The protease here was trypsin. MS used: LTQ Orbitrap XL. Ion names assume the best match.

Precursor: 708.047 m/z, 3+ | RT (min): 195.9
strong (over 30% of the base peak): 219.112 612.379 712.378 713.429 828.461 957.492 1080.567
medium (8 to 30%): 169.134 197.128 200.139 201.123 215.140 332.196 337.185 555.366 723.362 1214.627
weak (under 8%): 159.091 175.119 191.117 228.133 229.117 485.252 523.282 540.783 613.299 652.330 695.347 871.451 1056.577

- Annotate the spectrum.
  y1 +R 175.119
y5 555.366
y6 +G 612.379
y7 +T 713.429
y8 +D 828.461
y9 +E 957.492
y10 +V 1056.577
y12 +GT 1214.627
b2 +QV 228.133
b4 +AW 485.252
b5 +Q 613.299
b6 +V 712.378
b6-17 695.347
a2 200.139
internal VP-28 169.134
internal VP 197.128
internal TV 201.123
internal VE 229.117
immonium W 159.091

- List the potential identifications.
  QVAWQVPVGTVEDTGPLGIR, 0.99